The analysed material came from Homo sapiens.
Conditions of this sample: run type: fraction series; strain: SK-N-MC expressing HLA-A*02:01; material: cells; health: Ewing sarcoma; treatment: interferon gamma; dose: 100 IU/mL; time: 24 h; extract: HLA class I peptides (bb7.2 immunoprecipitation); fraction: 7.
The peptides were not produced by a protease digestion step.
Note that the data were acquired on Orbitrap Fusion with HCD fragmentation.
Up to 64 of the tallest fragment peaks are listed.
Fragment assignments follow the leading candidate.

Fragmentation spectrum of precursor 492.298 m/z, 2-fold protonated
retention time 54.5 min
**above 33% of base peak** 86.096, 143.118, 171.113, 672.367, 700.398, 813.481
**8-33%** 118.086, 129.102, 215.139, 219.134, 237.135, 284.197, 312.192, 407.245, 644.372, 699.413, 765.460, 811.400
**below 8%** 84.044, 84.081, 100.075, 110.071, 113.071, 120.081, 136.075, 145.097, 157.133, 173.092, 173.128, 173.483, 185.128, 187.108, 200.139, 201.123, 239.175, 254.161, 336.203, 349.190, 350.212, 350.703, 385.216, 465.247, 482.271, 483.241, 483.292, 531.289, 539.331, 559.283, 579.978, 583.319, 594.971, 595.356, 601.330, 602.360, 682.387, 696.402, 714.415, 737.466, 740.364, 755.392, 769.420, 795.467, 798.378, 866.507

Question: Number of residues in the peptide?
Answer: A total of 9 residues.

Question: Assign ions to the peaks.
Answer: Imm-E-H2O (84.044); Imm-L/I (86.096); y1-H2O (100.075); y1 (118.086); a2 (143.118); b2 (171.113); y2-H2O (201.123); y2 (219.134); int(PR) (254.161); b3 (284.197); y6++ (350.703); int(RVE) (385.216); y7++ (407.245); int(PRVE) (482.271); p-H2O++ (483.292); int(PRVET) (583.319); y6-H2O (682.387); y6 (700.398); a7 (737.466); b7 (765.460); y7-H2O (795.467); y7 (813.481); b8 (866.507)

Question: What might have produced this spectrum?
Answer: AVLPRVETV
Reliability: 90%
Alternatives: none

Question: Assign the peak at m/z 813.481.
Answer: The signal at m/z 813.481 is annotated y7: the last 7 residues (LPRVETV), charge 1+.

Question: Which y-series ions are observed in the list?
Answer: y1, y2, y6 and y7.

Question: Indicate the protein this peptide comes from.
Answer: cGMP-dependent 3',5'-cyclic phosphodiesterase (PDE2A, O00408), residues 73 to 81.